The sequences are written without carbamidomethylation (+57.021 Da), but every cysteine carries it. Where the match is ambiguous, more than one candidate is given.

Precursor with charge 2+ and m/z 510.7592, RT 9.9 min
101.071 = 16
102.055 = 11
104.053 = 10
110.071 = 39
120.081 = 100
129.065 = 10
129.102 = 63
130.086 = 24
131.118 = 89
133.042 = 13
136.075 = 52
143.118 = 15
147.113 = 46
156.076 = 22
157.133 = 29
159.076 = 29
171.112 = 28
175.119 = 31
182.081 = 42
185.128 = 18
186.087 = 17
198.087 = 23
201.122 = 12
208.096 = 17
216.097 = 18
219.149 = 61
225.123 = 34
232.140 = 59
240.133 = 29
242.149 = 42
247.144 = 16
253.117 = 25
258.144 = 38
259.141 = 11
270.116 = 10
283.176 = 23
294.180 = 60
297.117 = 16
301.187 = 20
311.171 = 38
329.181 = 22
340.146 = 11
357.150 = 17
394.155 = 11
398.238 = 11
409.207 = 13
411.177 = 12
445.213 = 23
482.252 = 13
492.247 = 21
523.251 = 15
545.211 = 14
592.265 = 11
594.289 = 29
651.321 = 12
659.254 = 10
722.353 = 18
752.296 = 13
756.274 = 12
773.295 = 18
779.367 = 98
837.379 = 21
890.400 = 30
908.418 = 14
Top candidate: LQGQANDFK
Confidence: 0.99
Elemental formula: C44H69N13O15; Mass error: +0.2 ppm; Backbone bonds with an ion: 7 of 8; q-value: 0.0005; Protein: FACT complex subunit SSRP1 (SSRP1, Q05153); Location: 235-243; Species: Arabidopsis thaliana; Residues whose order the peaks leave open: L1-Q2
Peak assignments: [(101.07, "Q immonium"), (120.08, "F immonium"), (129.10, "y1-H2O"), (130.09, "y1-NH3"), (147.11, "y1"), (225.12, "b2-NH3"), (242.15, "b2"), (294.18, "y2"), (409.21, "y3"), (445.21, "y8-H2O++"), (523.25, "y4"), (594.29, "y5"), (722.35, "y6"), (779.37, "y7"), (890.40, "y8-NH3")]

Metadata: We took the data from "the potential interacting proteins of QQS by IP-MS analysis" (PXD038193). The sample was taken from Arabidopsis thaliana. Sample conditions: material: anthers; time: flower stage 12-15; genotype: wild type; extract: anti-FLAG immunoprecipitation. Proteins were digested with trypsin. Instrument: LTQ (fragmentation by HCD).